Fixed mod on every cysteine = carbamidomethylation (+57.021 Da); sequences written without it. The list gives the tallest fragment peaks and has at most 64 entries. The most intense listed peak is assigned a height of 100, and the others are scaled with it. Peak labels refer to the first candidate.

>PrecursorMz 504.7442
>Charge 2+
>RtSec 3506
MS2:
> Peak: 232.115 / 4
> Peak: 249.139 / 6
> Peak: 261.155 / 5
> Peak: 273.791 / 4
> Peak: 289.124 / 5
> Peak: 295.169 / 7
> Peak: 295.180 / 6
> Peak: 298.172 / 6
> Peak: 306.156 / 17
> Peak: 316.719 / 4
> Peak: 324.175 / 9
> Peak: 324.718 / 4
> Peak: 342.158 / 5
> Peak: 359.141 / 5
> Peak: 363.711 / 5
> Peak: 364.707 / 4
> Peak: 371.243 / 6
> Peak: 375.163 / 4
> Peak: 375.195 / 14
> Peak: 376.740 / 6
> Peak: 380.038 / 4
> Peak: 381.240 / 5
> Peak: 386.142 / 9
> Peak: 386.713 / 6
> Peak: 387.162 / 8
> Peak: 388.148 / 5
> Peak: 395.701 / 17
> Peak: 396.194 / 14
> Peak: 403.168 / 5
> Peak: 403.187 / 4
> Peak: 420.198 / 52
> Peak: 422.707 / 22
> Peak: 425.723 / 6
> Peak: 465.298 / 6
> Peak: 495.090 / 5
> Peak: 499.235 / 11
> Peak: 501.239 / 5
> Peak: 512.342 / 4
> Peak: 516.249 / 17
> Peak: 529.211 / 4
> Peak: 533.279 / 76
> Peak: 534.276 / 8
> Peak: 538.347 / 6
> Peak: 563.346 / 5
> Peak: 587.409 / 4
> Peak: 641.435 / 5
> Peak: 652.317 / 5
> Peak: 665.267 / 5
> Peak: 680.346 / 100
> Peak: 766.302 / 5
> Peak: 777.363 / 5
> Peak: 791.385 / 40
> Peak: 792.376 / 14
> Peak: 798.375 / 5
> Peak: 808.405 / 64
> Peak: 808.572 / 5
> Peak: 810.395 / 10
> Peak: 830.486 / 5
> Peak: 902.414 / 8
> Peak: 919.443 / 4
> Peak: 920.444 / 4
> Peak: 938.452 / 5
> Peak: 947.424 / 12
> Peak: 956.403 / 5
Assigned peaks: 306.156 [y2] | 420.198 [y3] | 533.279 [y4] | 680.346 [y5] | 808.405 [y6] | 403.168 [y3-NH3] | 516.249 [y4-NH3] | 791.385 [y6-NH3] | 396.194 [y6-NH3++] | 919.443 [y7-H2O] | 261.155 [internal FL] | 920.444 [y7-H2O 13C]
Peptide: AEQFLNMR
Probability: 99%
Calculated monoisotopic mass: 1007.4859 Da; Explained intensity: 54%; Neutral mass: 1007.474 Da; Peptide ends: one end was not made by the enzyme

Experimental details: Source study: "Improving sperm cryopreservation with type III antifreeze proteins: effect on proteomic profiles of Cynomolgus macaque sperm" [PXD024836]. Sample conditions: organism: Macaca fascicularis; material: sperm. Protease for the digest: trypsin. Which instrument? timsTOF Pro.